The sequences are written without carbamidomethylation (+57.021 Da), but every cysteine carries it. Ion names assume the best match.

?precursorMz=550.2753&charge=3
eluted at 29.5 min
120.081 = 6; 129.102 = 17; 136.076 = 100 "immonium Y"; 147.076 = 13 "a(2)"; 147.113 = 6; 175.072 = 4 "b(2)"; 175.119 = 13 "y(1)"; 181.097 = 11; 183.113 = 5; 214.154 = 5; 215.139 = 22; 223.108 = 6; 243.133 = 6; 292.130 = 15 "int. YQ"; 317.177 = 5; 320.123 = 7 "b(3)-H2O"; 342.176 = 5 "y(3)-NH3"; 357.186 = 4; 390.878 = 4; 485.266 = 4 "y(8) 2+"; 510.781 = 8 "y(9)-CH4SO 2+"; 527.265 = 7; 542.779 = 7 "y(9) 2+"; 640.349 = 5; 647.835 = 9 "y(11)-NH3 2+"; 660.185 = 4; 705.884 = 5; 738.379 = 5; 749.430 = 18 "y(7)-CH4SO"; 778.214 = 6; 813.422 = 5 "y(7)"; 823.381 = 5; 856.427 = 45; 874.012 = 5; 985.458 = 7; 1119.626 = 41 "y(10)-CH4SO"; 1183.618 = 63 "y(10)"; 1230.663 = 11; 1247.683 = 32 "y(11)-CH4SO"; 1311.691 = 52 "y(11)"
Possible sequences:
  SSYQVDRPPIM[Oxidation]PSR - 99%
Monoisotopic mass: 1647.8039 Da
Precursor error: +0.1 ppm
Backbone bonds with an ion: 7 of 13
Observed mass: 1647.804 Da
Peptide ends: one end was not made by the enzyme
Order not fixed by the main ion series: P8-S13

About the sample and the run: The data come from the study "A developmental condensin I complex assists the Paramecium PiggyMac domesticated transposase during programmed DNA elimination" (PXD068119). The origin of the sample is Paramecium tetraurelia. The protease used was trypsin. The mass spectrometer was timsTOF Pro 2.